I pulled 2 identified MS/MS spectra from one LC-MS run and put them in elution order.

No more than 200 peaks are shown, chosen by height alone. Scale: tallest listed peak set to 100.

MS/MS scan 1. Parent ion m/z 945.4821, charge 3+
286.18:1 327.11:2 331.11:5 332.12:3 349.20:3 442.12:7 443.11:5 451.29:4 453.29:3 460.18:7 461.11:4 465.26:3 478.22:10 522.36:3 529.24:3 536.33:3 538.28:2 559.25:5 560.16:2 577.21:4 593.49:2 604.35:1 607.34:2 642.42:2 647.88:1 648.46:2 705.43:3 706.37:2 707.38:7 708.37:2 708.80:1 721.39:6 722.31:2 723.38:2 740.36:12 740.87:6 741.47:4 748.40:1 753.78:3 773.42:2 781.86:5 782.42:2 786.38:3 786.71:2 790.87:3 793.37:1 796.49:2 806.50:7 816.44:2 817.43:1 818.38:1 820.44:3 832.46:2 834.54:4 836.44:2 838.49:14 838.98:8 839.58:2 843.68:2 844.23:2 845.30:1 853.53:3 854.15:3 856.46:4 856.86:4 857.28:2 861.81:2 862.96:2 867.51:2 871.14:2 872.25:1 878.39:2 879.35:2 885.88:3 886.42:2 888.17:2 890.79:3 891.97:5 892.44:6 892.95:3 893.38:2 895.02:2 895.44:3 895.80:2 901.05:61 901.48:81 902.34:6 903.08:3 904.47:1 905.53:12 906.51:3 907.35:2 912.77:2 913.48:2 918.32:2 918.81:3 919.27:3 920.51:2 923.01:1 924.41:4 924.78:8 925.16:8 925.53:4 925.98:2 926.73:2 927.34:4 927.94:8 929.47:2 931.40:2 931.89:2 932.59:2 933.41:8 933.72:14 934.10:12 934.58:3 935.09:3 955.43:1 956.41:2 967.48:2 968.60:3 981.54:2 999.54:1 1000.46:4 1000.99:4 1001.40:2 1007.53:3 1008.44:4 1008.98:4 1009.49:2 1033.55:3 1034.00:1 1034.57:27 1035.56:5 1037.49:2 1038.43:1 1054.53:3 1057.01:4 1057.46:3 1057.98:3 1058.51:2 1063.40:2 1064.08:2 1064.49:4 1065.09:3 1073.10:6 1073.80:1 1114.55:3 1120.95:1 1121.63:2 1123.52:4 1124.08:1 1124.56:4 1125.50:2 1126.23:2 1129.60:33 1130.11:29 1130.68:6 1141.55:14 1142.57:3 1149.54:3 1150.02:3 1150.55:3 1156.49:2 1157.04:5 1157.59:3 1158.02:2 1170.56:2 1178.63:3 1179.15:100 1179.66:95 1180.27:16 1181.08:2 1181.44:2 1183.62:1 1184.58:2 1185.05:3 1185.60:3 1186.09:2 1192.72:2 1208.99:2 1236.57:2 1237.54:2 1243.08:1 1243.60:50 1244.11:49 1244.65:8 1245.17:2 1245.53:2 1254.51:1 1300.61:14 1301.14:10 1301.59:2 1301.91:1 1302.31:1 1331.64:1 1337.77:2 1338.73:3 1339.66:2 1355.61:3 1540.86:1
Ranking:
1) [TMTpro]-VSDTVVEPYNATLSVHQLVENTD - 99%
Mass error: -2.2 ppm; Share of listed intensity explained: 33%; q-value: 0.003
Annotation:
* 349.20 = y3
* 478.22 = y4
* 577.21 = y5
* 707.38 = b4
* 708.37 = b4 iso1
* 740.36 = b11++
* 806.50 = b5
* 838.49 = b13-H2O++
* 901.05 = y16++
* 905.53 = b6
* 906.51 = b6 iso1
* 1034.57 = b7
* 1035.56 = b7 iso1
* 1054.53 = y9
* 1129.60 = b18++
* 1141.55 = y10
* 1142.57 = y10 iso1
* 1179.15 = b19++
* 1243.60 = b20++
* 1300.61 = b21++
* 1355.61 = y12

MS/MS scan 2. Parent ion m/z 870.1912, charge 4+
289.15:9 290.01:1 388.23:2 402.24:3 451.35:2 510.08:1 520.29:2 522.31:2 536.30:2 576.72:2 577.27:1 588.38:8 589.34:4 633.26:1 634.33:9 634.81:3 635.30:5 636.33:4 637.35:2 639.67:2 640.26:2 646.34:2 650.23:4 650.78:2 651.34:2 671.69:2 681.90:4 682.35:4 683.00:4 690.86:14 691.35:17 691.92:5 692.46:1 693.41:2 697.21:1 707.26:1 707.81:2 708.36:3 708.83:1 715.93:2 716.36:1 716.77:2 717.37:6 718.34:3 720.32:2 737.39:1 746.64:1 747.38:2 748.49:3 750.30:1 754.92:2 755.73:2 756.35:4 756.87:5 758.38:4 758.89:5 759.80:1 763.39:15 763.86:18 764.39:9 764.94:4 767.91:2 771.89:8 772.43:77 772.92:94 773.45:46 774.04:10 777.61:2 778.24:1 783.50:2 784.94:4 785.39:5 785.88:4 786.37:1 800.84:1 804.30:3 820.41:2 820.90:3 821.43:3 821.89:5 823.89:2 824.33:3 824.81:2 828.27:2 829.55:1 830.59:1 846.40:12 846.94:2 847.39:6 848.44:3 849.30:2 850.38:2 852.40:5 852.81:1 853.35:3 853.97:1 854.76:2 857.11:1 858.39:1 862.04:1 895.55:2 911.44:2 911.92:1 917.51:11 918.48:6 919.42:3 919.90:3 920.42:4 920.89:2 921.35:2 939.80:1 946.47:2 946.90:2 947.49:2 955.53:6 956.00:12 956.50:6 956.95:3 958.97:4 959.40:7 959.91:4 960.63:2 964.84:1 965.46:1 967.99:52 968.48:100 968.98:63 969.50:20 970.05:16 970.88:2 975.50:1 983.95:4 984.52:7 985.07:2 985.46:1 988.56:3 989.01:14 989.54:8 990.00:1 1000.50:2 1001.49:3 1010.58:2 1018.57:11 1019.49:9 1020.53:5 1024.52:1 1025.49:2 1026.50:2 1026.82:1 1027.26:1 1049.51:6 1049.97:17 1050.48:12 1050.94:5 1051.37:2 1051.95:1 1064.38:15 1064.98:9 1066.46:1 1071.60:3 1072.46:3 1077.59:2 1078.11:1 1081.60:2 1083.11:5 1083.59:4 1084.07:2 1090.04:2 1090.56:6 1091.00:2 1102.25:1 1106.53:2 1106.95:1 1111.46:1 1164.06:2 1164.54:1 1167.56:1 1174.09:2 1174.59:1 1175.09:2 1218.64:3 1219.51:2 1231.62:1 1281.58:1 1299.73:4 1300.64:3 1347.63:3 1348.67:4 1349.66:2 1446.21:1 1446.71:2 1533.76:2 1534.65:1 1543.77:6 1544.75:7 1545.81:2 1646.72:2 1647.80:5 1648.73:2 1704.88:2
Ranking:
1) K[TMTpro]SDLFQEDLYPPTAGPDPALTAEEWLGGR - 90%
2) [TMTpro]-KSDLFQEDLYPPTAGPDPALTAEEWLGGR - 10%
Mass error: -1.9 ppm; Share of listed intensity explained: 31%; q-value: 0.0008; Species: Homo sapiens
Annotation (top candidate):
* 289.15 = y3
* 402.24 = y4
* 588.38 = y5
* 589.34 = y5 iso1
* 634.33 = b8++
* 691.35 = b9++
* 717.37 = y6
* 718.34 = y6 iso1
* 748.49 = b4
* 756.35 = y14++
* 763.39 = b10-H2O++
* 772.43 = b10++
* 784.94 = y15++
* 820.41 = y16++
* 846.40 = y7
* 917.51 = y8
* 918.48 = y8 iso1
* 955.53 = b14++
* 968.48 = y19++
* 1018.57 = y9
* 1019.49 = y9 iso1
* 1049.97 = y20++
* 1090.04 = b17++
* 1299.73 = y12
* 1300.64 = y12 iso1
* 1543.77 = b10
* 1544.75 = b10 iso1

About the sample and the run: Biological source: Homo sapiens. Conditions of this sample: strain: Ramos; material: cells; extract: streptavidin enrichment of probe-labelled proteins (protein-directed ABPP); method: TMT multiplex, MS3, Orbitrap; multiplexed conditions: DMSO or competitors FWG-1A, FWG-1B, FWG-2A, FWG-2B (50 µM, 3 h) followed by alkyne probes FWG-3A, FWG-3B, FWG-4A, FWG-4B (10 µM, 1 h); fraction: 06. The protease used was trypsin. The peptide ions were fragmented by CID. Fragment m/z values are accurate only to about 0.5.